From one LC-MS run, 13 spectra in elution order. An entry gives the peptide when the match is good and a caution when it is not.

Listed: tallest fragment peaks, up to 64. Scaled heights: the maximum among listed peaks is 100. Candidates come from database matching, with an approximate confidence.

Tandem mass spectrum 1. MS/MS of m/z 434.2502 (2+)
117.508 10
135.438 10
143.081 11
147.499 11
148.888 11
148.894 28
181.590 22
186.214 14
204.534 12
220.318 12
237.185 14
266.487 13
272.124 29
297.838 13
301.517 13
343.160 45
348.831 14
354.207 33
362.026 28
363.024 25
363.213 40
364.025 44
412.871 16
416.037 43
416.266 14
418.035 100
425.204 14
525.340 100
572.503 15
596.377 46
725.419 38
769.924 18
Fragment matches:
- 525.34: y4
- 596.38: y5
- 725.42: y6
- 363.21: y6^2
- 143.08: b2
- 272.12: b3
- 343.16: b4
- 354.21: y6-H2O^2
Plausible peptides: {"AAEAPKPK[Propionyl]": 0.20, "AAEAPK[Propionyl]PK": 0.20, "another sequence or form": 0.60}
The site of the modification is ambiguous.
Measured neutral mass: 866.486 Da

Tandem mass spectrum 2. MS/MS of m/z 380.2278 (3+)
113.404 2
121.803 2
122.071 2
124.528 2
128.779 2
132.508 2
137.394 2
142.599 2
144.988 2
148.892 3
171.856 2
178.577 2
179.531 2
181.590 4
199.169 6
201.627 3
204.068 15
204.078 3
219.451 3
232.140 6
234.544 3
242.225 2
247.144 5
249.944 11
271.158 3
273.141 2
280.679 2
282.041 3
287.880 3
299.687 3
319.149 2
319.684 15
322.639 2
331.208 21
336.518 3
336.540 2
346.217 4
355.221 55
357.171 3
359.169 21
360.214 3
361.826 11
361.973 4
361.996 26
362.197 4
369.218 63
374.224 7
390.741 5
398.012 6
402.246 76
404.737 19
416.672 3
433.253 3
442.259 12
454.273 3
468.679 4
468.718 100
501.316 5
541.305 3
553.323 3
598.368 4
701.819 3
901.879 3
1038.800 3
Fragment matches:
- 232.14: y2
- 331.21: y3
- 402.25: y4
- 201.63: y4^2
- 501.32: y5
- 598.37: y6
- 299.69: y6^2
- 442.26: y8^2
- 541.31: b4
- 271.16: b4^2
- 319.68: b5^2
- 369.22: b6^2
- 404.74: b7^2
- 454.27: b8^2
- 433.25: y8-H2O^2
- 360.21: b6-H2O^2
- 374.22: p-H2O^3
Plausible peptides: {"AK[Propionyl]REPVAVGR": 0.60, "another sequence or form": 0.40}
Measured neutral mass: 1137.662 Da

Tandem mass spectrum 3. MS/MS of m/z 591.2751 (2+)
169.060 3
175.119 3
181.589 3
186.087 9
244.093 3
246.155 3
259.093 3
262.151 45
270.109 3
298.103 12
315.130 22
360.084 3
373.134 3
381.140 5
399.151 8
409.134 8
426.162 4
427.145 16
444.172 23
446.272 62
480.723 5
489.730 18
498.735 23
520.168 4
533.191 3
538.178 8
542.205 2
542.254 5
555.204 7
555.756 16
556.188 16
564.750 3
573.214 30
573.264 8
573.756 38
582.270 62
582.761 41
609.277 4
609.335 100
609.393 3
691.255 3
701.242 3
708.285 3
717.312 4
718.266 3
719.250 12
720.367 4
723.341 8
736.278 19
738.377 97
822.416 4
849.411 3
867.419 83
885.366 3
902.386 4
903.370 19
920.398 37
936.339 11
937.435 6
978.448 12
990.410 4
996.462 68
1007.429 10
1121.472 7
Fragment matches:
- 175.12: y1
- 262.15: y2
- 446.27: y3
- 609.34: y4
- 738.38: y5
- 867.42: y6
- 996.46: y7
- 498.74: y7^2
- 555.76: y8^2
- 186.09: b2
- 315.13: b3
- 444.17: b4
- 573.21: b5
- 736.28: b6
- 920.40: b7
- 1007.43: b8
- 720.37: y5-H2O
- 849.41: y6-H2O
- 978.45: y7-H2O
- 489.73: y7-H2O^2
- 169.06: b2-NH3
- 298.10: b3-NH3
- 426.16: b4-H2O
- 427.15: b4-NH3
- 555.20: b5-H2O
- 556.19: b5-NH3
- 718.27: b6-H2O
- 719.25: b6-NH3
- 902.39: b7-H2O
- 903.37: b7-NH3
- 990.41: b8-NH3
- 708.29: a6
- 582.27: p-H2O^2
- 582.76: p-NH3^2
- 244.09: internal NE
- 259.09: internal EE
- 373.13: internal NEE
Plausible peptides: {"ANEEEYK[Propionyl]SR": 0.90}
Chemical formula: C49H76N14O20 | Explained intensity: 84% | Measured neutral mass: 1180.536 Da

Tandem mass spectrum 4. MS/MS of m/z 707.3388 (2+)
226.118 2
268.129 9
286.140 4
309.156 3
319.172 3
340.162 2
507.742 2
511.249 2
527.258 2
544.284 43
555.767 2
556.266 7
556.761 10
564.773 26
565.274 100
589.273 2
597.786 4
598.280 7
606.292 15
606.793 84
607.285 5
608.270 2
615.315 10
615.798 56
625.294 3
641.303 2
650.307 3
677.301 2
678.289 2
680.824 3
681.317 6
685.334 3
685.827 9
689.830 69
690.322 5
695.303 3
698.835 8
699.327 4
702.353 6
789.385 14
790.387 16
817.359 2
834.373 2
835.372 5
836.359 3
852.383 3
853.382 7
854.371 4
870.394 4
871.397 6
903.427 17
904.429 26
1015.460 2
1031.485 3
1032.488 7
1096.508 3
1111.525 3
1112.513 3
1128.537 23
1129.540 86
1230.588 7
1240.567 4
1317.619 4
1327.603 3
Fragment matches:
- 319.17: y3
- 544.28: y5
- 615.32: y6
- 702.35: y7
- 789.39: y8
- 903.43: y9
- 1031.49: y10
- 1128.54: y11
- 564.77: y11^2
- 286.14: b3
- 511.25: b5
- 625.29: b6
- 870.39: b9
- 527.26: y5-NH3
- 555.77: y11-H2O^2
- 606.29: y12-H2O^2
- 268.13: b3-H2O
- 607.29: b6-H2O
- 608.27: b6-NH3
- 695.30: b7-NH3
- 852.38: b9-H2O
- 226.12: internal PQ
- 340.16: internal PQN
Plausible peptides: {"PSTPQNSSAPQGSR": 0.99}
Chemical formula: C56H92N20O23 | Explained intensity: 26% | Measured neutral mass: 1412.663 Da | Termini: one end was not made by the enzyme

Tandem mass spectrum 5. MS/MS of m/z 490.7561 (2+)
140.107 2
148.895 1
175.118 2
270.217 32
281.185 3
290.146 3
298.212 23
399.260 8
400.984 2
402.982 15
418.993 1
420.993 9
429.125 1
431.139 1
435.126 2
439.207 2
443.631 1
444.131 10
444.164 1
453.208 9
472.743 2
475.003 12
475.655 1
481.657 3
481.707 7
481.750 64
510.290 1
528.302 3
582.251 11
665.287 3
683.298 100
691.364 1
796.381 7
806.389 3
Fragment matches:
- 175.12: y1
- 290.15: y2
- 453.21: y3
- 582.25: y4
- 683.30: y5
- 796.38: y6
- 298.21: b2
- 399.26: b3
- 528.30: b4
- 691.36: b5
- 806.39: b6
- 665.29: y5-H2O
- 281.19: b2-NH3
- 510.29: b4-H2O
- 270.22: a2
- 481.75: p-H2O^2
Plausible peptides: {"K[Propionyl]LTEYDR": 0.90}
Chemical formula: C43H69N11O15 | Explained intensity: 78% | Measured neutral mass: 979.498 Da

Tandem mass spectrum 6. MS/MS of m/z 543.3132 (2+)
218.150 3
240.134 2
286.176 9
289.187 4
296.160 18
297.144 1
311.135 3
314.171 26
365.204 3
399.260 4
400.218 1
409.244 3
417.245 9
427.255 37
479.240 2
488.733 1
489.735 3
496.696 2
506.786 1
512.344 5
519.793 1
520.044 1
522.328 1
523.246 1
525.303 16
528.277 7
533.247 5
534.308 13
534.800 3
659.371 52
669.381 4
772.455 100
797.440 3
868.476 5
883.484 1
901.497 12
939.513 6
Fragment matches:
- 218.15: y2
- 289.19: y3
- 417.25: y4
- 659.37: y6
- 772.46: y7
- 901.50: y8
- 314.17: b2
- 427.26: b3
- 669.38: b5
- 797.44: b6
- 868.48: b7
- 939.51: b8
- 400.22: y4-NH3
- 528.28: y5-H2O
- 883.48: y8-H2O
- 296.16: b2-H2O
- 297.14: b2-NH3
- 409.24: b3-H2O
- 522.33: b4-H2O
- 286.18: a2
- 399.26: a3
- 534.31: p-H2O^2
- 534.80: p-NH3^2
Plausible peptides: {"[Propionyl]-KEIIEQAAK": 0.60, "K[Propionyl]EIIEQAAK": 0.30}
The site of the modification is ambiguous.
Measured neutral mass: 1084.612 Da

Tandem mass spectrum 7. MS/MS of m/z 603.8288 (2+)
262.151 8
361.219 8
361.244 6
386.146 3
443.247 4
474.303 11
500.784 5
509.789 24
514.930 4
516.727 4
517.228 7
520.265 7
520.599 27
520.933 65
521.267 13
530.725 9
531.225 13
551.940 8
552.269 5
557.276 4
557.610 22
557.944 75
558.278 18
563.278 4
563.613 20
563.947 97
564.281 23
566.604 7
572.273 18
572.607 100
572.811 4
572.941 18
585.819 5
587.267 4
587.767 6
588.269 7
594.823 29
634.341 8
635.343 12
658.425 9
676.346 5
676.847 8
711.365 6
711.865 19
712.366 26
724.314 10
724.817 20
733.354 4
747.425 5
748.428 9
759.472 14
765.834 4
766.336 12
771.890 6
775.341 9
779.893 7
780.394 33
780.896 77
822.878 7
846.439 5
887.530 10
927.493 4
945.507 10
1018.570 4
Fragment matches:
- 262.15: y2
- 361.22: y3
- 474.30: y4
- 658.43: y5
- 759.47: y6
- 887.53: y7
- 1018.57: y8
- 509.79: y8^2
- 733.35: b6
- 846.44: b7
- 945.51: b8
- 500.78: y8-H2O^2
- 531.23: b5-H2O
- 927.49: b8-H2O
- 594.82: p-H2O^2
Plausible peptides: {"TSMQTK[Propionyl]IVSR": 0.90}
Chemical formula: C50H91N15O17S | Explained intensity: 15% | Measured neutral mass: 1205.643 Da

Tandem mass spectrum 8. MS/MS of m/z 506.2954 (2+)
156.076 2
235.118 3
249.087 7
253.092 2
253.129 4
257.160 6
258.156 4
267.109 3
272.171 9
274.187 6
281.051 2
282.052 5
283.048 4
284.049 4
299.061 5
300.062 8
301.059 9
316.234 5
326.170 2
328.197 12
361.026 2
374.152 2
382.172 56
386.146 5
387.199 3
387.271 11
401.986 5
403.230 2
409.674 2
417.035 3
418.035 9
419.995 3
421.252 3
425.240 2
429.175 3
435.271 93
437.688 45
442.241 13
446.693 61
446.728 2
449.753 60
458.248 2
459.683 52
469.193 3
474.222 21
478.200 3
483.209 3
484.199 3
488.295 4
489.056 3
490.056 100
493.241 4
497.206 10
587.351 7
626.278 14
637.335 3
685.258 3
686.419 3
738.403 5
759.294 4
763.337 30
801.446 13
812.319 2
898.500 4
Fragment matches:
- 274.19: y2
- 403.23: y3
- 587.35: y4
- 686.42: y5
- 801.45: y6
- 898.50: y7
- 449.75: y7^2
- 326.17: b3
- 425.24: b4
- 738.40: b6
- 257.16: y2-NH3
Plausible peptides: {"LPDVK[Propionyl]EVR": 0.40, "another sequence or form": 0.60}
Measured neutral mass: 1010.576 Da

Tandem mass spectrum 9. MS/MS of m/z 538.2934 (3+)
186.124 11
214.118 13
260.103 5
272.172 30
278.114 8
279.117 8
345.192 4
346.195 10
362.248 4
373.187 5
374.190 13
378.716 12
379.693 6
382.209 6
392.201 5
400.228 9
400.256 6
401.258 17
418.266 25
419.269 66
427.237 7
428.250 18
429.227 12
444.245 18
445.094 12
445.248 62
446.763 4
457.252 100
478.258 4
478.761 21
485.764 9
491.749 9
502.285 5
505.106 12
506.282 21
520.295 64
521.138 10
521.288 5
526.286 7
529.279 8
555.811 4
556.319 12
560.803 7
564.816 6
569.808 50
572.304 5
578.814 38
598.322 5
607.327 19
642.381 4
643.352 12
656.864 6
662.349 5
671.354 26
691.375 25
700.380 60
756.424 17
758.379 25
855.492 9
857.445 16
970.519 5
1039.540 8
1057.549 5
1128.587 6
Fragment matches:
- 272.17: y2
- 400.23: y3
- 457.25: y4
- 556.32: y5
- 643.35: y6
- 758.38: y7
- 379.69: y7^2
- 857.45: y8
- 429.23: y8^2
- 521.29: y9^2
- 656.86: y12^2
- 700.38: y13^2
- 214.12: b2
- 572.30: b6
- 756.42: b7
- 378.72: b7^2
- 855.49: b8
- 428.25: b8^2
- 970.52: b9
- 485.76: b9^2
- 1057.55: b10
- 529.28: b10^2
- 578.81: b11^2
- 607.33: b12^2
- 671.35: b13^2
- 691.38: y13-H2O^2
- 382.21: b4-H2O
- 1039.54: b10-H2O
- 569.81: b11-H2O^2
- 598.32: b12-H2O^2
- 662.35: b13-H2O^2
- 186.12: a2
Plausible peptides: {"NVSVTAK[Propionyl]VDSVGQPR": 0.55, "another sequence or form": 0.45}
Measured neutral mass: 1611.858 Da

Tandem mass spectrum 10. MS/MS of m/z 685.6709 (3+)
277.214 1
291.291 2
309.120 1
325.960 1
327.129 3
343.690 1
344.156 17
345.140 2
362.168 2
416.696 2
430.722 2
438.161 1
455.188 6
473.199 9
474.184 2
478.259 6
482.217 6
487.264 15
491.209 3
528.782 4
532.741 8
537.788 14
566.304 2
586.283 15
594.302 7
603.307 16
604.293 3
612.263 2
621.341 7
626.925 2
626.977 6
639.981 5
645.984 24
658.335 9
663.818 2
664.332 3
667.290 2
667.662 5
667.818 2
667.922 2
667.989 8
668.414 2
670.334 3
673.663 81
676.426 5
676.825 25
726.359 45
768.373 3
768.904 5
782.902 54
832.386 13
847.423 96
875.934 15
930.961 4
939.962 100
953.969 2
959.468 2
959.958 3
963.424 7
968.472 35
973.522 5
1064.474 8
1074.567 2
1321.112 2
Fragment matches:
- 362.17: y4
- 491.21: y5
- 604.29: y6
- 930.96: y17^2
- 343.69: b6^2
- 430.72: b8^2
- 973.52: b9
- 487.26: b9^2
- 1074.57: b10
- 537.79: b10^2
- 603.31: b11^2
- 676.83: b12^2
- 726.36: b13^2
- 782.90: b14^2
- 847.42: b15^2
- 875.93: b16^2
- 939.96: b17^2
- 968.47: b18^2
- 344.16: y4-H2O
- 345.14: y4-NH3
- 473.20: y5-H2O
- 474.18: y5-NH3
- 586.28: y6-H2O
- 832.39: y8-H2O
- 963.42: y9-H2O
- 1064.47: y10-H2O
- 768.37: y14-H2O^2
- 478.26: b9-H2O^2
- 528.78: b10-H2O^2
- 594.30: b11-H2O^2
- 667.82: b12-H2O^2
- 959.47: b18-H2O^2
- 959.96: b18-NH3^2
Plausible peptides: {"GHHGIK[Propionyl]SSLTMM[Oxidation]VIEGQGT": 0.90}
Chemical formula: C86H143N25O29S2 | Explained intensity: 72% | Measured neutral mass: 2053.991 Da

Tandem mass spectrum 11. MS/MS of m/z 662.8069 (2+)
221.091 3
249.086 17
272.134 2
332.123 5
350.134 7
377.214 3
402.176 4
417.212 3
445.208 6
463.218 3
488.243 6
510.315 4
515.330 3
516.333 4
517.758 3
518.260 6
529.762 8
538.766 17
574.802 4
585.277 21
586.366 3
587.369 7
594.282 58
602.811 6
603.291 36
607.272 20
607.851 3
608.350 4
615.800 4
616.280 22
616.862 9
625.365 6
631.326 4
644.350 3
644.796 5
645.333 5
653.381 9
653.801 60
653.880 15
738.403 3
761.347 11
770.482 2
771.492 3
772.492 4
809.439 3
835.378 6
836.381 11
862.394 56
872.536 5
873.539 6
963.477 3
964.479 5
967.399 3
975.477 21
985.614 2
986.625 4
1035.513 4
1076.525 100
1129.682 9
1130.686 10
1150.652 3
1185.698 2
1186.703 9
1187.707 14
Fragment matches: -
Plausible peptides: none found
Measured neutral mass: 1323.599 Da

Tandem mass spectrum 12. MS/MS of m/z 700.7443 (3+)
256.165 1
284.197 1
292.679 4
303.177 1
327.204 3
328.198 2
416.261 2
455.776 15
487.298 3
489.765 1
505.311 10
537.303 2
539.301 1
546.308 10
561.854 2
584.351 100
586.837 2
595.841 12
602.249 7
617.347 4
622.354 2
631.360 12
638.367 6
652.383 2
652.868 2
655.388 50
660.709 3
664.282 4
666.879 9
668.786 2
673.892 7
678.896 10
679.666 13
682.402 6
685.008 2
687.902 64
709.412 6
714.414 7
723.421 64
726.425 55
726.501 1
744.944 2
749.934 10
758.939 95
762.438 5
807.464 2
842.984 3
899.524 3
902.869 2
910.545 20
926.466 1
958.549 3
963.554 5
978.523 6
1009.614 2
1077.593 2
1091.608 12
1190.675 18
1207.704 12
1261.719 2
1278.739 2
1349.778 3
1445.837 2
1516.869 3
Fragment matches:
- 303.18: y2
- 416.26: y3
- 487.30: y4
- 584.35: y5
- 292.68: y5^2
- 655.39: y6
- 328.20: y6^2
- 726.43: y7
- 910.55: y8
- 455.78: y8^2
- 1009.61: y9
- 505.31: y9^2
- 561.85: y10^2
- 958.55: y16^2
- 978.52: b8
- 489.77: b8^2
- 1091.61: b9
- 546.31: b9^2
- 1190.68: b10
- 595.84: b10^2
- 687.90: b11^2
- 1445.84: b12
- 723.42: b12^2
- 1516.87: b13
- 758.94: b13^2
- 807.46: b14^2
- 842.98: b15^2
- 899.52: b16^2
- 963.55: b17^2
- 638.37: y6-NH3
- 537.30: b9-H2O^2
- 586.84: b10-H2O^2
- 678.90: b11-H2O^2
- 714.41: b12-H2O^2
- 749.93: b13-H2O^2
- 256.17: internal K[Propionyl]A
- 284.20: internal VK[Propionyl]
- 327.20: internal K[Propionyl]AA
Plausible peptides: {"LATEIHK[Propionyl]ELVK[Propionyl]AAPALQR": 0.30, "another sequence or form": 0.70}
Measured neutral mass: 2099.211 Da

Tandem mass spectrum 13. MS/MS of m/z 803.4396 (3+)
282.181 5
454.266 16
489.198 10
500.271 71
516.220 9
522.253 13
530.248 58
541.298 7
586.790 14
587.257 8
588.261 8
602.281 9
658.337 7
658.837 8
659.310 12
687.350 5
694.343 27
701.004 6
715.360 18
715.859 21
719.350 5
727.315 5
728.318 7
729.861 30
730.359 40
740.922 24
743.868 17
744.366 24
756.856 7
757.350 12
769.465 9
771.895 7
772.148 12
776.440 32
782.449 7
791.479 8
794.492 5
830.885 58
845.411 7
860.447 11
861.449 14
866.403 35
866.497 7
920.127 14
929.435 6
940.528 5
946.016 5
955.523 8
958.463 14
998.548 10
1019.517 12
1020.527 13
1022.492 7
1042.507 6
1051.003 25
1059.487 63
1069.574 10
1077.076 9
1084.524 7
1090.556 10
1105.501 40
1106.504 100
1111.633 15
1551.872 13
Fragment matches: -
Plausible peptides: no confident match
Measured neutral mass: 2407.297 Da

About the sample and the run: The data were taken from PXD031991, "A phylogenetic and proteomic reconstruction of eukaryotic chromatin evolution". Nuclei isolation, acid (HCl or H2SO4) histone extraction, TCA precipitation; propionic anhydride derivatization, trypsin digestion, phenyl isocyanate derivatization; EASY-nLC 1000, 50 cm C18, 90 min gradient, Orbitrap Fusion Lumos, positive DDA with CID and HCD. Experimental condition: organism: Acanthamoeba castellanii; extract: acid-extracted histones. Proteolysis: trypsin. MS instrument: Orbitrap Fusion Lumos | fragmentation: CID.